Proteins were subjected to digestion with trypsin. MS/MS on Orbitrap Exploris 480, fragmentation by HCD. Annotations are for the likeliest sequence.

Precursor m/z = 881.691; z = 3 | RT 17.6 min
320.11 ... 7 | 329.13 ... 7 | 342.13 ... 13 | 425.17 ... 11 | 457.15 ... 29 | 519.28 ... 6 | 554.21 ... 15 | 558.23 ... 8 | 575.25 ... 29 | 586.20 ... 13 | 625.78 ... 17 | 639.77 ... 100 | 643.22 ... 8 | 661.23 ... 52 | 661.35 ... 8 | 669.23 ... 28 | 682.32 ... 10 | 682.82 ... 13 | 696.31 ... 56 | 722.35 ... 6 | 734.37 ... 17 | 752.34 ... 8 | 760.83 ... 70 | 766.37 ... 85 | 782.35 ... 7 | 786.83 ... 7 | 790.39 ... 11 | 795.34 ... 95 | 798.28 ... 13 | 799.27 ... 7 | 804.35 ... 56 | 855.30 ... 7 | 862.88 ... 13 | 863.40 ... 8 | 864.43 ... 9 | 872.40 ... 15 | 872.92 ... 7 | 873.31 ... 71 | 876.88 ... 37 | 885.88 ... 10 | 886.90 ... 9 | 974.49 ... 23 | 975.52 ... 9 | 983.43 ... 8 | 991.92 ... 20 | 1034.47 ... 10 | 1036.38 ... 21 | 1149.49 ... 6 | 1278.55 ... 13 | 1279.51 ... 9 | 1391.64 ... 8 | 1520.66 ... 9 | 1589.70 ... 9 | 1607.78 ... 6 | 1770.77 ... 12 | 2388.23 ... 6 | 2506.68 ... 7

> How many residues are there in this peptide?
A total of 24 residues.

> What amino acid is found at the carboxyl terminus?
Glycine, symbol G.

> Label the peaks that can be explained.
y3 (320.11) | PDE internal (342.13) | PDPD internal (425.17) | DPDE internal (457.15) | b5 (519.28) | PDPDE internal (554.21) | b11++ (575.25) | PDEDE internal (586.20) | b12++ (639.77) | y6-H2O (643.22) | y6 (661.23) | b7 (661.35) | PDPDED internal (669.23) | b13++ (696.31) | b14++ (760.83) | b8 (790.39) | b15-H2O++ (795.34) | b15++ (804.35) | y8-H2O (855.30) | y8 (873.31) | b16-H2O++ (876.88) | b16++ (885.88) | b18++ (991.92) | b10 (1034.47) | y9 (1036.38) | b11 (1149.49) | b12 (1278.55) | b13 (1391.64) | b14 (1520.66) | b15-H2O (1589.70) | b16 (1770.77)

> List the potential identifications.
RGPAHAAEEDDELESYPDPDEDEG
Probability: 99%
Next best: none

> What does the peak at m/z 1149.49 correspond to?
The peak at m/z 1149.49 is b11: the first 11 residues (RGPAHAAEEDD), charge 1+.